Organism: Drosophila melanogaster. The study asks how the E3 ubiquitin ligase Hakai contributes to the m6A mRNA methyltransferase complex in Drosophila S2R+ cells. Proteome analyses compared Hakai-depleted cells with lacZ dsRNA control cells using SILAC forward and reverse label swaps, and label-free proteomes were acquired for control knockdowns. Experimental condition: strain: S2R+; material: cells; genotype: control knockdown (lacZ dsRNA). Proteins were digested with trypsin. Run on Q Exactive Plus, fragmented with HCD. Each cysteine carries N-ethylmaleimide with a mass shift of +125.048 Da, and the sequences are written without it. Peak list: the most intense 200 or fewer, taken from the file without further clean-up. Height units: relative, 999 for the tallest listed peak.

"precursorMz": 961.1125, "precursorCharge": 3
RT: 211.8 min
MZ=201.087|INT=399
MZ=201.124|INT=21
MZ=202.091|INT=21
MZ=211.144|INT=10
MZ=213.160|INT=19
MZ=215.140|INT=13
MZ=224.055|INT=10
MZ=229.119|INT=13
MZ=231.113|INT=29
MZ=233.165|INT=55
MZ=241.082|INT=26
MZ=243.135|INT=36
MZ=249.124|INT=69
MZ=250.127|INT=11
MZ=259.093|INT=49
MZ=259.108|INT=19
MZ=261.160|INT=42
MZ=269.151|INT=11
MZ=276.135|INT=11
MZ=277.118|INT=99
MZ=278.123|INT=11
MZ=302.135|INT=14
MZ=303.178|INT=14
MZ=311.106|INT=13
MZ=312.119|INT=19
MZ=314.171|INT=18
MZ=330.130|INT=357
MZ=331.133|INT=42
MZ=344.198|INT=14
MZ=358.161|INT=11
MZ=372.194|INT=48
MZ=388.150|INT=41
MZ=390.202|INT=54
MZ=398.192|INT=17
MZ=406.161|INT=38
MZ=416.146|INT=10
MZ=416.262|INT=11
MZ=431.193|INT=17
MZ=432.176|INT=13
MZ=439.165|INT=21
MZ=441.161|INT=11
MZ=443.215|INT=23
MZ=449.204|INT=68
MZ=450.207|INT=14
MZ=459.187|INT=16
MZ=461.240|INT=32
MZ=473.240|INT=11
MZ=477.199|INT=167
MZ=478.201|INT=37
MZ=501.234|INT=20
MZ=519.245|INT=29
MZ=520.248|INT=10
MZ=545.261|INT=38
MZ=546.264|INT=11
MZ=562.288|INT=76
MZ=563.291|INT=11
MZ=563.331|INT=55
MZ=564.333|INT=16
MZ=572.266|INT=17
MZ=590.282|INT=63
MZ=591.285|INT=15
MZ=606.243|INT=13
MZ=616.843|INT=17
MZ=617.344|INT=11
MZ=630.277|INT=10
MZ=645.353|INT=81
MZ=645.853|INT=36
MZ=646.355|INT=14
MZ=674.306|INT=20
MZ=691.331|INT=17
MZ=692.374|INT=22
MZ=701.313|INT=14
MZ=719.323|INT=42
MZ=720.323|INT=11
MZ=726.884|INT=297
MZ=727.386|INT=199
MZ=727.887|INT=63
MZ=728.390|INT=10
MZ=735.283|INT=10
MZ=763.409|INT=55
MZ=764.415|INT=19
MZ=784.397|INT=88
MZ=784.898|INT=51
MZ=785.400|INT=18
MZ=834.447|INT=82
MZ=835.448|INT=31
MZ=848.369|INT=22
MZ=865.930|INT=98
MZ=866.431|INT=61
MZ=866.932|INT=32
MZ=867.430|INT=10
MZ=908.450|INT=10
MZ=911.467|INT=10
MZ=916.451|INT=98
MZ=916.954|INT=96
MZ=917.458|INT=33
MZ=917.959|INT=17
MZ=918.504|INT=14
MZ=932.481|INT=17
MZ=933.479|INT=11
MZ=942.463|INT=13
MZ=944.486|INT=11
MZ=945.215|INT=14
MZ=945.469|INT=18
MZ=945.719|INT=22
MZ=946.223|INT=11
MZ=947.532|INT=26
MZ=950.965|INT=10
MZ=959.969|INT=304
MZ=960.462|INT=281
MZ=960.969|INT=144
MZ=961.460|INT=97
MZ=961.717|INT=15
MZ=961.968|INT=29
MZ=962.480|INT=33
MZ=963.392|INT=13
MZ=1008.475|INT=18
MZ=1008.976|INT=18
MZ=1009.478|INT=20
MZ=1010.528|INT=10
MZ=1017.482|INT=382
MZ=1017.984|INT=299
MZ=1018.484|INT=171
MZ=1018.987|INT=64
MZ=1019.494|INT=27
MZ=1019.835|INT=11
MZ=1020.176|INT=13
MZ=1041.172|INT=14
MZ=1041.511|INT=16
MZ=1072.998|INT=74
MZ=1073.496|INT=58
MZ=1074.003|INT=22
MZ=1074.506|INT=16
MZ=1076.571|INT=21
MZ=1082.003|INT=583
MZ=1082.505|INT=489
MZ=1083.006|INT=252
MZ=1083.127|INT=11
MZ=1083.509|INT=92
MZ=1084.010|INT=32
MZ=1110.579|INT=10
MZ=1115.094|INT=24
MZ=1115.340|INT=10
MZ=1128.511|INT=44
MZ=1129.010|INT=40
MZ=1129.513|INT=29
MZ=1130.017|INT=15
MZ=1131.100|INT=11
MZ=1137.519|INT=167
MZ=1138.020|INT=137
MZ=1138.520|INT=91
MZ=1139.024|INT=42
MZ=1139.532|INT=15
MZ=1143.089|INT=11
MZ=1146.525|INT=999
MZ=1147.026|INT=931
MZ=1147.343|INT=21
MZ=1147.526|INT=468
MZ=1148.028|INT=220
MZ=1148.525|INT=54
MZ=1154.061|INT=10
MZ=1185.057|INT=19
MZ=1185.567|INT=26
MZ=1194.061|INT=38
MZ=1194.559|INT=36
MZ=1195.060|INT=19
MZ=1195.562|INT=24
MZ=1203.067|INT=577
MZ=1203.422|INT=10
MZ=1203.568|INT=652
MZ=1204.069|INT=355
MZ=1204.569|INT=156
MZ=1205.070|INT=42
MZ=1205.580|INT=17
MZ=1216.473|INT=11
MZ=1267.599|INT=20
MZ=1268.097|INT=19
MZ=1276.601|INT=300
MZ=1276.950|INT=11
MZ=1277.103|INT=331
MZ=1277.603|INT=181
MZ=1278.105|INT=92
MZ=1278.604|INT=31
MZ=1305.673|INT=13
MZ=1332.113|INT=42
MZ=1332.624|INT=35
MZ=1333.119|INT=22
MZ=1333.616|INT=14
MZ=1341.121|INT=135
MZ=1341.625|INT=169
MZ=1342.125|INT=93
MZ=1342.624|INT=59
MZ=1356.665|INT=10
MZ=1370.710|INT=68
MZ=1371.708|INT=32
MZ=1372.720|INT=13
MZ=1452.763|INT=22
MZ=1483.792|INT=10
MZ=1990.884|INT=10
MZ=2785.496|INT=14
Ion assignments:
| m/z | ion |
|---|---|
| 201.087 | b2 |
| 202.091 | b2 M+1 |
| 215.140 | internal-LE-28 |
| 233.165 | internal-FL-28 |
| 241.082 | internal-EE-18 |
| 243.135 | internal-LE |
| 249.124 | internal-EF-28 |
| 250.127 | internal-EF-28 M+1 |
| 259.093 | internal-EE |
| 259.108 | internal-EF-18 |
| 261.160 | internal-FL |
| 277.118 | internal-EF |
| 278.123 | internal-EF M+1 |
| 302.135 | a3 |
| 303.178 | y2 |
| 312.119 | b3-18 |
| 314.171 | internal-ELA |
| 330.130 | b3 |
| 331.133 | b3 M+1 |
| 372.194 | internal-EFL-18 |
| 388.150 | internal-EEF-18 |
| 390.202 | internal-EFL |
| 406.161 | internal-EEF |
| 416.262 | y3 |
| 449.204 | a4 |
| 450.207 | a4 M+1 |
| 459.187 | b4-18 |
| 461.240 | internal-AEFI |
| 477.199 | b4 |
| 478.201 | b4 M+1 |
| 519.245 | internal-EEFL |
| 520.248 | internal-EEFL M+1 |
| 562.288 | a5 |
| 563.291 | a5 M+1 |
| 563.331 | y4 |
| 564.333 | y4 M+1 |
| 572.266 | b5-18 |
| 590.282 | b5 |
| 591.285 | b5 M+1 |
| 616.843 | y10^2+ |
| 617.344 | y10^2+ M+1 |
| 645.353 | y11^2+ |
| 645.853 | y11^2+ M+1 |
| 646.355 | y11^2+ M+2 |
| 691.331 | a6 |
| 692.374 | y5 |
| 701.313 | b6-18 |
| 719.323 | b6 |
| 720.323 | b6 M+1 |
| 726.884 | y12^2+ |
| 727.386 | y12^2+ M+1 |
| 727.887 | y12^2+ M+2 |
| 728.390 | y12^2+ M+3 |
| 763.409 | y6 |
| 764.415 | y6 M+1 |
| 784.397 | y13^2+ |
| 784.898 | y13^2+ M+1 |
| 785.400 | y13^2+ M+2 |
| 834.447 | y7 |
| 835.448 | y7 M+1 |
| 848.369 | b7 |
| 865.930 | y14^2+ |
| 866.431 | y14^2+ M+1 |
| 866.932 | y14^2+ M+2 |
| 867.430 | y14^2+ M+3 |
| 916.451 | y15^2+ |
| 916.954 | y15^2+ M+1 |
| 917.458 | y15^2+ M+2 |
| 917.959 | y15^2+ M+3 |
| 947.532 | y8 |
| 950.965 | y16-18^2+ |
| 963.392 | b8 |
| 1008.475 | y17-18^2+ |
| 1008.976 | y17-18^2+ M+1 |
| 1009.478 | y17-18^2+ M+2 |
| 1017.482 | y17^2+ |
| 1017.984 | y17^2+ M+1 |
| 1018.484 | y17^2+ M+2 |
| 1018.987 | y17^2+ M+3 |
| 1072.998 | y18-18^2+ |
| 1073.496 | y18-18^2+ M+1 |
| 1074.003 | y18-18^2+ M+2 |
| 1074.506 | y18-18^2+ M+3 |
| 1076.571 | y9 |
| 1082.003 | y18^2+ |
| 1082.505 | y18^2+ M+1 |
| 1083.006 | y18^2+ M+2 |
| 1083.509 | y18^2+ M+3 |
| 1137.519 | y19-18^2+ |
| 1138.020 | y19-18^2+ M+1 |
| 1138.520 | y19-18^2+ M+2 |
| 1139.024 | y19-18^2+ M+3 |
| 1146.525 | y19^2+ |
| 1147.026 | y19^2+ M+1 |
| 1147.526 | y19^2+ M+2 |
| 1148.028 | y19^2+ M+3 |
| 1194.061 | y20-18^2+ |
| 1194.559 | y20-18^2+ M+1 |
| 1195.060 | y20-18^2+ M+2 |
| 1195.562 | y20-18^2+ M+3 |
| 1203.067 | y20^2+ |
| 1203.568 | y20^2+ M+1 |
| 1204.069 | y20^2+ M+2 |
| 1204.569 | y20^2+ M+3 |
| 1267.599 | y21-18^2+ |
| 1268.097 | y21-18^2+ M+1 |
| 1276.601 | y21^2+ |
| 1277.103 | y21^2+ M+1 |
| 1277.603 | y21^2+ M+2 |
| 1278.105 | y21^2+ M+3 |
| 1332.113 | y22-18^2+ |
| 1332.624 | y22-18^2+ M+1 |
| 1333.119 | y22-18^2+ M+2 |
| 1333.616 | y22-18^2+ M+3 |
| 1341.121 | y22^2+ |
| 1341.625 | y22^2+ M+1 |
| 1342.125 | y22^2+ M+2 |
| 1342.624 | y22^2+ M+3 |
| 1452.763 | y12 |
Candidate: AEEFLEEDSTYDYGRELAAEFIQR 0.99
Modified residues: none; Theoretical neutral mass: 2880.3090 Da; Bonds covered: 21 of 23; Observed mass: 2880.316 Da